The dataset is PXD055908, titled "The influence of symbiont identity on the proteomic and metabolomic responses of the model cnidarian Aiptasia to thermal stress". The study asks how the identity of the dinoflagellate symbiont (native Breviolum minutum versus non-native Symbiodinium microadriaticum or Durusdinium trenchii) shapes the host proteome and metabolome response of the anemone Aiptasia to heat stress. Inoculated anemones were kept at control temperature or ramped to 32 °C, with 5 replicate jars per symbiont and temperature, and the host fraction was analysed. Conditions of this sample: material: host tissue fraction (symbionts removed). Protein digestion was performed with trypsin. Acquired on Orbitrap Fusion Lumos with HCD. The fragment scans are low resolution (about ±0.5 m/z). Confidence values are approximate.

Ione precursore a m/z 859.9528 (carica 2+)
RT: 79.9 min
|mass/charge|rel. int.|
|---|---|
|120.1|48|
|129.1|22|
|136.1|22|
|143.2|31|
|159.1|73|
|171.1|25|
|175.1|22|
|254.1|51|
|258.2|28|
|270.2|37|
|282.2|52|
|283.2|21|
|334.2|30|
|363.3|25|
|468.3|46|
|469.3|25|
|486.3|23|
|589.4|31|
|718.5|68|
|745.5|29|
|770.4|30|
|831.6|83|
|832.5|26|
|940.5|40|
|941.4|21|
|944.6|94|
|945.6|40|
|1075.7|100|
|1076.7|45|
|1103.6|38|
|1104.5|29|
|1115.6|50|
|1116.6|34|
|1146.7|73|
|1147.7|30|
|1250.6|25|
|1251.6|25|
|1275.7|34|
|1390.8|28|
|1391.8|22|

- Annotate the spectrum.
  y1 +R = 175.1 | y3 +ST = 363.3 | y5 +IL = 589.4 | y6 +E = 718.5 | y7 +I = 831.6 | y8 +L = 944.6 | y9 +M = 1075.7 | y10 +A = 1146.7 | y11 +E = 1275.7 | y12 +D = 1390.8 | b2 +GL = 171.1 | y2-H2O = 258.2 | a2 = 143.2 | y7 iso1 = 832.5 | y8 iso1 = 945.6 | y9 iso1 = 1076.7 | y10 iso1 = 1147.7 | y12 iso1 = 1391.8

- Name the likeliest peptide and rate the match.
  GLGTDEAMLIEILSTR
Confidence: 99%
Close rivals: none in contention

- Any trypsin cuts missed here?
  Missed sites: 0.